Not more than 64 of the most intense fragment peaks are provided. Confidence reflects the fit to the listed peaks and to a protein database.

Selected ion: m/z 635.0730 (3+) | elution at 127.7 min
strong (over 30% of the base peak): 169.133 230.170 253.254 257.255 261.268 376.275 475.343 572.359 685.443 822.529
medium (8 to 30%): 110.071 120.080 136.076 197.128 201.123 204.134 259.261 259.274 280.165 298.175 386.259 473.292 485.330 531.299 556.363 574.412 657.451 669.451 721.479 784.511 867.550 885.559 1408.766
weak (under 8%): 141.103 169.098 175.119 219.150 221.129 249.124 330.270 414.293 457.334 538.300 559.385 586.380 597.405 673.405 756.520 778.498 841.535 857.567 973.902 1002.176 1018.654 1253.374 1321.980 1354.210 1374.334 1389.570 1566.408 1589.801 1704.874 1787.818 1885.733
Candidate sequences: {"VK(+229.16)DIVTPVTFVVK(+229.16)": "99%"}
Formula: C85[13C]8H157N17[15N]2O22 | Mass error: +0.6 ppm | Matched intensity: 59% | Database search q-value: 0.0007 | Protein: Integrin alpha 9 (MGAL_10B013679, A0A8B6HJY6) | Position in protein: 579-591 | Neutral mass: 1902.197 Da | Order taken from the database: V1-K2, P7-V8
Explained peaks: 572.359 [b3] | 475.343 [y2] | 685.443 [b4] | 376.275 [y1] | 822.529 [y5] | 230.170 [cleaved tag] | 169.133 [PV-28 internal] | 574.412 [y3] | 784.511 [b5] | 721.479 [y4] | 867.550 [b6-18] | 298.175 [VTP internal] | 280.165 [VTP-18 internal] | 120.080 [imm(F)] | 201.123 [VT internal] | 197.128 [PV internal] | 885.559 [b6] | 473.292 [K(+229.16)D internal] | 657.451 [a4] | 221.129 [TF-28 internal] | 756.520 [a5] | 249.124 [TF internal] | 457.334 [b2] | 1018.654 [y7] | 857.567 [a6]

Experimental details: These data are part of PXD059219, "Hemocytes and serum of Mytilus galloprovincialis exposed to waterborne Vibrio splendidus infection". The sample originates from Mytilus galloprovincialis. Protease used: trypsin. The peptides were measured on LTQ Orbitrap Elite.